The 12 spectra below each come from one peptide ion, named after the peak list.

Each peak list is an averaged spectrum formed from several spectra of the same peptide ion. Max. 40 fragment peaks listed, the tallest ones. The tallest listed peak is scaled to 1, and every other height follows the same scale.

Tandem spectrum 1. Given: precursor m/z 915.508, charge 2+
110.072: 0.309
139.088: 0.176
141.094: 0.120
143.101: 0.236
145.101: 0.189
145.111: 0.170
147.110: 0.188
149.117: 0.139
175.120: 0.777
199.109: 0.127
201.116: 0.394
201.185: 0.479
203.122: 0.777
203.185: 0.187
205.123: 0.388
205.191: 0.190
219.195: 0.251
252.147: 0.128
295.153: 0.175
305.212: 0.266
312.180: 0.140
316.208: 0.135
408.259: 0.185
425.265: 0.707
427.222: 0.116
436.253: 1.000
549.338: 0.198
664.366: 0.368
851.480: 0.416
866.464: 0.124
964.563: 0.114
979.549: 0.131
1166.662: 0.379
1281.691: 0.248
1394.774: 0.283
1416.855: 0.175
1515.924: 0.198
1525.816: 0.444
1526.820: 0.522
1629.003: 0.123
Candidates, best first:
- (itraq8)-MIDTTLPLTDIHR - 0.99
Matched intensity: 51% | Taxon: Escherichia coli
Matched peaks: 110.072 is immonium H | 175.120 is y1 | 295.153 is y2-NH3 | 305.212 is intact tag | 312.180 is y2 | 408.259 is a1 | 425.265 is y3 | 427.222 is int. PLTD | 436.253 is b1 | 549.338 is b2 | 664.366 is b3 | 851.480 is y7 | 866.464 is b5 | 964.563 is y8 | 979.549 is b6 | 1166.662 is y10 | 1281.691 is y11 | 1394.774 is y12

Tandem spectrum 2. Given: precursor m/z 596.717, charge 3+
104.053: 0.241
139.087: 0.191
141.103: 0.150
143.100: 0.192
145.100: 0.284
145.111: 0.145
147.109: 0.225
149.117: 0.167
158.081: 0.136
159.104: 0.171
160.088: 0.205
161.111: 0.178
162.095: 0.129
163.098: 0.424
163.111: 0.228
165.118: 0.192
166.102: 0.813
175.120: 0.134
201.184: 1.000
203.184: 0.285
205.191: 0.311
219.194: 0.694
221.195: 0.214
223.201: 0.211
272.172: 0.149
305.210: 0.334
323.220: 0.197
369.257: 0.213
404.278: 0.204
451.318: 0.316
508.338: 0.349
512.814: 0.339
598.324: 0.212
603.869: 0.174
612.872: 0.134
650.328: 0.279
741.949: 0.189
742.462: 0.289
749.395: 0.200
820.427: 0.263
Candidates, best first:
- (itraq8)-K(itraq8)ASEISIK(itraq8) - 0.90
Matched intensity: 14% | Taxon: Escherichia coli
Matched peaks: 305.210 is intact tag | 369.257 is b1(2+) | 451.318 is y1 | 512.814 is b4(2+) | 603.869 is b6-H2O(2+) | 612.872 is b6(2+)

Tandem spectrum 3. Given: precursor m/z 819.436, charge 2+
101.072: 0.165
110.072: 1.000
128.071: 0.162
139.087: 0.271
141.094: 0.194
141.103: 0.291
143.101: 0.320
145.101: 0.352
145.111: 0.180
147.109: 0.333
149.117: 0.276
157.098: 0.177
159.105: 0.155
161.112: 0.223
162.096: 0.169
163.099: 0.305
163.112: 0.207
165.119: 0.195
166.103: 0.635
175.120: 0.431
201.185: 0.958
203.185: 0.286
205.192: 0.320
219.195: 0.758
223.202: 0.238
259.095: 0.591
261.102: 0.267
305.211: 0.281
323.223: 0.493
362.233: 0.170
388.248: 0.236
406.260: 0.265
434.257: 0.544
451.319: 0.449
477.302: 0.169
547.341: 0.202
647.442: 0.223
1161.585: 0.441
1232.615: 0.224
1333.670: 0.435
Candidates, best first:
- (itraq8)-TAPEMTALVGGMR - 0.90
Matched intensity: 13% | Taxon: Escherichia coli
Matched peaks: 175.120 is y1 | 305.211 is intact tag | 406.260 is b1 | 477.302 is b2 | 1161.585 is y11 | 1232.615 is y12

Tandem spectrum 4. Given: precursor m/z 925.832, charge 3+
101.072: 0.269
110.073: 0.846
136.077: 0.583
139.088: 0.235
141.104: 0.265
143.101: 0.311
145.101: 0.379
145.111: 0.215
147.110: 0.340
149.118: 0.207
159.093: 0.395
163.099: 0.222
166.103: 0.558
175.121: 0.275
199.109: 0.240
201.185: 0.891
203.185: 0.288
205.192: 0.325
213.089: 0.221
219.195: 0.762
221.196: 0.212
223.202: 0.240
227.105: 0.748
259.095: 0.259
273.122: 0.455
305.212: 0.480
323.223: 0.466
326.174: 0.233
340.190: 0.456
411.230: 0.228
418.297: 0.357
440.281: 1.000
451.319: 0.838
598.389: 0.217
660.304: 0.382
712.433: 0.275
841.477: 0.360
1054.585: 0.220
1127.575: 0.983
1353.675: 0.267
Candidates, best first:
- (itraq8)-Q(pyro)ITGNYYPELAALNVENFK(itraq8) - 0.90
Matched intensity: 32% | Taxon: Escherichia coli
Matched peaks: 136.077 is immonium Y | 273.122 is int. TGN | 305.212 is intact tag | 340.190 is int. PEL | 411.230 is int. PELA | 451.319 is y1 | 598.389 is y2 | 712.433 is y3 | 841.477 is y4 | 1054.585 is y6 | 1127.575 is b7 | 1353.675 is b9

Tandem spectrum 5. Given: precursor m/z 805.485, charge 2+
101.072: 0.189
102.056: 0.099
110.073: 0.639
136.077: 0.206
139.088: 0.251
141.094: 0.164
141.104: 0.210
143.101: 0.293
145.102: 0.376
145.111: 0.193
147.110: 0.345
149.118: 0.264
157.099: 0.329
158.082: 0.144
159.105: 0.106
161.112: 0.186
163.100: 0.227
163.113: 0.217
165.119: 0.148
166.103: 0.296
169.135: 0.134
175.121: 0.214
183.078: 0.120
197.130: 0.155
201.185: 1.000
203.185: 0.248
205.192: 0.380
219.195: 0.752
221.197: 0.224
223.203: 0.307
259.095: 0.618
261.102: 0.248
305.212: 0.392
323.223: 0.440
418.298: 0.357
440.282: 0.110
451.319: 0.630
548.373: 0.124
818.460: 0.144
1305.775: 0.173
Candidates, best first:
- (itraq8)-LN(deam)GVELLDK(itraq8) - 0.90
Matched intensity: 14% | Taxon: Escherichia coli
Matched peaks: 102.056 is immonium E | 305.212 is intact tag | 418.298 is b1 | 451.319 is y1 | 818.460 is b5

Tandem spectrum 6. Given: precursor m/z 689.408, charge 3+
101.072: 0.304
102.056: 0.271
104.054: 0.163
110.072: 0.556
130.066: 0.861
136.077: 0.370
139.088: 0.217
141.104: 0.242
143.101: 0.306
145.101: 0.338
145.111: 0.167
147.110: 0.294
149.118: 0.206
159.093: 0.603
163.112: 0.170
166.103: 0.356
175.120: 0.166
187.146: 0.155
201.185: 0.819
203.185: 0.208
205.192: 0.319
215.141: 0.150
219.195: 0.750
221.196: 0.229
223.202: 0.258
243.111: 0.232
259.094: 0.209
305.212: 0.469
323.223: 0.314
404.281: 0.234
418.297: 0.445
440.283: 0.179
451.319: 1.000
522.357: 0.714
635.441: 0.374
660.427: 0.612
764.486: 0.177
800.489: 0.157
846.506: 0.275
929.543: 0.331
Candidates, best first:
- (itraq8)-LELWTLNQELAK(itraq8) - 0.99
Matched intensity: 39% | Taxon: Escherichia coli
Matched peaks: 101.072 is immonium Q | 102.056 is immonium E | 159.093 is immonium W | 305.212 is intact tag | 418.297 is b1 | 451.319 is y1 | 522.357 is y2 | 635.441 is y3 | 660.427 is b3 | 764.486 is y4 | 846.506 is b4 | 929.543 is b5-H2O

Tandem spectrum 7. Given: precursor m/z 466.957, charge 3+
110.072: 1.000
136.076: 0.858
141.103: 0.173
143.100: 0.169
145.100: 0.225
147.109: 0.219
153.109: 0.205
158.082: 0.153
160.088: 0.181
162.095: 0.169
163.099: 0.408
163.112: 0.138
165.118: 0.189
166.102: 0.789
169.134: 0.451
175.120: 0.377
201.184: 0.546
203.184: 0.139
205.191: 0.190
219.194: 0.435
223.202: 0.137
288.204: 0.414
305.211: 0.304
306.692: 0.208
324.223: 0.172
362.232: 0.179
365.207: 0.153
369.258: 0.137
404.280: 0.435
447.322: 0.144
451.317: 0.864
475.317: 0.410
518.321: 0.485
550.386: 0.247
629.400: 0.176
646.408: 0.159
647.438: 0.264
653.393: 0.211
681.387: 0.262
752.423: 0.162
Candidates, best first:
- (itraq8)-VGGYAPVK(itraq8) - 0.99
Matched intensity: 34% | Taxon: Escherichia coli
Matched peaks: 136.076 is immonium Y | 305.211 is intact tag | 324.223 is y3(2+) | 404.280 is b1 | 451.317 is y1 | 518.321 is b3 | 550.386 is y2 | 647.438 is y3 | 653.393 is a4 | 681.387 is b4 | 752.423 is b5

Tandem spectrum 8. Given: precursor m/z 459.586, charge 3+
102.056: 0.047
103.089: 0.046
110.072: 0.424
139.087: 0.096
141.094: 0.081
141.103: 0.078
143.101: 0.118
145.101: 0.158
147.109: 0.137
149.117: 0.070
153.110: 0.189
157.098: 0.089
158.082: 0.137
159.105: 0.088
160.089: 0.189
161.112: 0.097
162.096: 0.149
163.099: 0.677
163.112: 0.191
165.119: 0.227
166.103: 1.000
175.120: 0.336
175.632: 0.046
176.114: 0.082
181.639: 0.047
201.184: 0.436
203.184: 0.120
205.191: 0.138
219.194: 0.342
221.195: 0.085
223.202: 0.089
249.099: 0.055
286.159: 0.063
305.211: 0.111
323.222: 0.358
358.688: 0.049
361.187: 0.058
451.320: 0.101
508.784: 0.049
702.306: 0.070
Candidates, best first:
- (itraq8)-TLRPEDADR - 0.90
Matched intensity: 10% | Taxon: Escherichia coli
Matched peaks: 102.056 is immonium E | 175.120 is y1 | 305.211 is intact tag | 361.187 is y3 | 508.784 is b6(2+) | 702.306 is y6

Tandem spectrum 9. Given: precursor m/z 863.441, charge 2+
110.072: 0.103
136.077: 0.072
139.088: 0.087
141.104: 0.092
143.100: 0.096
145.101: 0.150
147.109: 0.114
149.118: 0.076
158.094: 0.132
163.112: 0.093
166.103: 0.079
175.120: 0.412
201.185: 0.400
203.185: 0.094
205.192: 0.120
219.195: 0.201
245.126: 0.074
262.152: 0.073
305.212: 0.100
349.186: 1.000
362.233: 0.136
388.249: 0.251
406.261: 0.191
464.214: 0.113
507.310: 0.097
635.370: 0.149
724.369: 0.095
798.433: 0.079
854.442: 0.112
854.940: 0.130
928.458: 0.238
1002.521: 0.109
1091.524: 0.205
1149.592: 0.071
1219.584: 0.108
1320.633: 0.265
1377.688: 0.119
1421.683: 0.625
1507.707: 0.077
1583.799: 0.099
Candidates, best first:
- (itraq8)-TTQYGFFIDSSR - 0.99
Matched intensity: 58%
Matched peaks: 136.077 is immonium Y | 158.094 is y1-NH3 | 175.120 is y1 | 245.126 is y2-NH3 | 262.152 is y2 | 305.212 is intact tag | 349.186 is y3 | 406.261 is b1 | 464.214 is y4 | 507.310 is b2 | 635.370 is b3 | 724.369 is y6 | 798.433 is b4 | 854.442 is prec-H2O(2+) | 854.940 is prec-NH3(2+) | 928.458 is y8 | 1002.521 is b6 | 1091.524 is y9 | 1149.592 is b7 | 1219.584 is y10 | 1320.633 is y11 | 1377.688 is b9

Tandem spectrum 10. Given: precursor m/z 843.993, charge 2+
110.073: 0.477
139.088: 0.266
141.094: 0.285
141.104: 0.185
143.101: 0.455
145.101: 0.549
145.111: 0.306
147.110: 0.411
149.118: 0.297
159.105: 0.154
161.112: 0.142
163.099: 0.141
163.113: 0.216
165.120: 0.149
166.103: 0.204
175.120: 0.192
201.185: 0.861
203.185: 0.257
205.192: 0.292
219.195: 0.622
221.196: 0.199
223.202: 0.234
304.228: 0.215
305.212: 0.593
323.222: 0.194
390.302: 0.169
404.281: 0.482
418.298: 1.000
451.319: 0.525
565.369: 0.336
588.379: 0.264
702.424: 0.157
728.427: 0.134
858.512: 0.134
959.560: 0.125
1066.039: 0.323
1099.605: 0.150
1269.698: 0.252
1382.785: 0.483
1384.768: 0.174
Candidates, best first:
- (itraq8)-LFYTGVNHK(itraq8) - 0.99
Matched intensity: 34% | Taxon: Escherichia coli
Matched peaks: 110.073 is immonium H | 305.212 is intact tag | 390.302 is a1 | 418.298 is b1 | 451.319 is y1 | 565.369 is b2 | 588.379 is y2 | 702.424 is y3 | 728.427 is b3 | 858.512 is y5 | 959.560 is y6 | 1099.605 is b7 | 1269.698 is y8

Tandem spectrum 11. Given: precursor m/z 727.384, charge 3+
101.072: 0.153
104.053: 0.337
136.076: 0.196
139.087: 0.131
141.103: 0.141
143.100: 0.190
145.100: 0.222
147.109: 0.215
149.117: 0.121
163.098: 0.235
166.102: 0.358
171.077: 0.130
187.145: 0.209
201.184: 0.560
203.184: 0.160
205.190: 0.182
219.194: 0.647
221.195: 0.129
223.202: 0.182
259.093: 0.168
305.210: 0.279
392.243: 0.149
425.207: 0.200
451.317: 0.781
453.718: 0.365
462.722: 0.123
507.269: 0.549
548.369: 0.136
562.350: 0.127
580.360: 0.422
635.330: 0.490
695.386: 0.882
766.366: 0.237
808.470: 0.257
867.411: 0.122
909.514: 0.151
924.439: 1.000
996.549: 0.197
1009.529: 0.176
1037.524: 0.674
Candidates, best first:
- (itraq8)-SN(deam)QMTGLFSTIDEK(itraq8) - 0.99
Matched intensity: 58% | Taxon: Escherichia coli
Matched peaks: 101.072 is immonium Q | 104.053 is immonium M | 305.210 is intact tag | 392.243 is b1 | 451.317 is y1 | 507.269 is b2 | 562.350 is y2-H2O | 580.360 is y2 | 635.330 is b3 | 695.386 is y3 | 766.366 is b4 | 808.470 is y4 | 867.411 is b5 | 909.514 is y5 | 924.439 is b6 | 996.549 is y6 | 1009.529 is a7 | 1037.524 is b7

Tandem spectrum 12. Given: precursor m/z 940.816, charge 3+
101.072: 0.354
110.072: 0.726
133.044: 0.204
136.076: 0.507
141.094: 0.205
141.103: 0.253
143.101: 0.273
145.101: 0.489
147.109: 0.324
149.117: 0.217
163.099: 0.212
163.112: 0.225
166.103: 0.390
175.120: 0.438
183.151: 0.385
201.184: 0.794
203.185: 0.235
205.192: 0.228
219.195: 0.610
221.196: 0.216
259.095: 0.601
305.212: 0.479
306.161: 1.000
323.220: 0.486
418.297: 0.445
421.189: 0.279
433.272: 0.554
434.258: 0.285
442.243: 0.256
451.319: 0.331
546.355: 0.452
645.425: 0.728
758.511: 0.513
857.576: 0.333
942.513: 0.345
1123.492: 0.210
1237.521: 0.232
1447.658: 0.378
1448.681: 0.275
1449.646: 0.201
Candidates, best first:
- (itraq8)-QIVLVDC(cam)LQPLNSGPQAFN(deam)DMR - 0.95
Matched intensity: 41% | Taxon: Escherichia coli
Matched peaks: 101.072 is immonium Q | 133.044 is immonium C(cam) | 175.120 is y1 | 305.212 is intact tag | 306.161 is y2 | 421.189 is y3 | 433.272 is b1 | 546.355 is b2 | 645.425 is b3 | 758.511 is b4 | 857.576 is b5 | 1123.492 is y10 | 1237.521 is y11 | 1447.658 is y13 | 1448.681 is y13 13C

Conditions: The sample was obtained from Escherichia coli. Which fragmentation method? HCD.